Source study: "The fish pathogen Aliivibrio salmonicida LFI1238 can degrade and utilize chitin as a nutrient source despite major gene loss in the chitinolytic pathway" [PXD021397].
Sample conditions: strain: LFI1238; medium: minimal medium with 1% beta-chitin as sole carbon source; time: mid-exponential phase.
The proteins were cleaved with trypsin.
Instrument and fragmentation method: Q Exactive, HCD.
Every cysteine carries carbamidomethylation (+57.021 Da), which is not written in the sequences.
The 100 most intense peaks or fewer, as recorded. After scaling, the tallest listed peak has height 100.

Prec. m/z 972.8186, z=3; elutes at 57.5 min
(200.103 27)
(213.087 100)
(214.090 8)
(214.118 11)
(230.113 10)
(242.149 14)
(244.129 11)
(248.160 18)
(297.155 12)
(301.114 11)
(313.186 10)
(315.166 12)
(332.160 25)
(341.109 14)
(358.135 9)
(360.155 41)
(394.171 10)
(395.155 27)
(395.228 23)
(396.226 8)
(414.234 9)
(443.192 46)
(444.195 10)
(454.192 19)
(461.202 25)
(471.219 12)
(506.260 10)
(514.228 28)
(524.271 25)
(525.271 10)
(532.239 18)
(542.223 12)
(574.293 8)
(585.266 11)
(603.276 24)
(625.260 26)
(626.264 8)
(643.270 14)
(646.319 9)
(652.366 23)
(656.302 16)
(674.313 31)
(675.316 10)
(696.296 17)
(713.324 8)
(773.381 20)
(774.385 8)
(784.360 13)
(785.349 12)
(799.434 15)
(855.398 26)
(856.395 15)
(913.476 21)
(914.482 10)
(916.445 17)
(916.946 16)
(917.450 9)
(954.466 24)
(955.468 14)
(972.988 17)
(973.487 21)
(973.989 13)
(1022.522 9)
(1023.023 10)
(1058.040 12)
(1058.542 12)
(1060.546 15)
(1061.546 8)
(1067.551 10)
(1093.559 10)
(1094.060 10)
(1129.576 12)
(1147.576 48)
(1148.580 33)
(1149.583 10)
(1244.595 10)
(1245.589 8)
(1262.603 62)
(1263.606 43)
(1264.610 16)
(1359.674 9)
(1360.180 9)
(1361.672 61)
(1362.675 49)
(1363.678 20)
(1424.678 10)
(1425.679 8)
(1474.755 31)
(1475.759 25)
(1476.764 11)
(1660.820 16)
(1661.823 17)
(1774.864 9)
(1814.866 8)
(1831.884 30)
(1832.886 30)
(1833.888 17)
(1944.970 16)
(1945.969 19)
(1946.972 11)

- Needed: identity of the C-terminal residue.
  Lysine, K.

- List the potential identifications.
  QAPDFTAAAVLGNGEIVDSFNFKEFTK, almost certain, 99%

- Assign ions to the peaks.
  b2+ at 200.103, internal PD at 213.087, internal PD M+1 at 214.090, internal AAA at 214.118, internal AAV at 242.149, internal TAA at 244.129, y2+ at 248.160, b3+ at 297.155, internal NGE at 301.114, internal AAAV at 313.186, internal TAAA at 315.166, internal GNGE at 358.135, internal PDF at 360.155, b4-H2O+ at 394.171, b4-NH3+ at 395.155, y3+ at 395.228, internal PDFT at 461.202, y4-H2O+ at 506.260, y4+ at 524.271, y4+ M+1 at 525.271, internal PDFTA at 532.239, b5-NH3+ at 542.223, y9++ at 574.293, internal PDFTAA at 603.276, b6-NH3+ at 643.270, y5+ at 652.366, b7-H2O+ at 713.324, b8-H2O+ at 784.360, b8-NH3+ at 785.349, y6+ at 799.434, b9-H2O+ at 855.398, b9-H2O+ M+1 at 856.395, y7+ at 913.476, y7+ M+1 at 914.482, y16++ at 916.445, y16++ M+1 at 916.946, y16++ M+2 at 917.450, b10-H2O+ at 954.466, b10-H2O+ M+1 at 955.468, y18++ at 1022.522, y18++ M+1 at 1023.023, y19++ at 1058.040, y19++ M+1 at 1058.542, y8+ at 1060.546, y8+ M+1 at 1061.546, b11-H2O+ at 1067.551, y20++ at 1093.559, y20++ M+1 at 1094.060, y9-H2O+ at 1129.576, y9+ at 1147.576, y9+ M+1 at 1148.580, y9+ M+2 at 1149.583, y10-H2O+ at 1244.595, y10-H2O+ M+1 at 1245.589, y10+ at 1262.603, y10+ M+1 at 1263.606, y10+ M+2 at 1264.610, y11+ at 1361.672, y11+ M+1 at 1362.675, y11+ M+2 at 1363.678, b15-H2O+ at 1424.678, b15-H2O+ M+1 at 1425.679, y12+ at 1474.755, y12+ M+1 at 1475.759, y12+ M+2 at 1476.764, y14+ at 1660.820, y14+ M+1 at 1661.823, y15+ at 1774.864, y16-NH3+ at 1814.866, y16+ at 1831.884, y16+ M+1 at 1832.886, y16+ M+2 at 1833.888, y17+ at 1944.970, y17+ M+1 at 1945.969, y17+ M+2 at 1946.972

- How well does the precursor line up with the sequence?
  m/z (calc) = 972.8187; error = -0.1 ppm.

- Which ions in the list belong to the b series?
  b2 and b3.

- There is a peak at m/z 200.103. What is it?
  The identity of the m/z 200.103 peak is b2+: the first 2 residues (QA), charge 1+.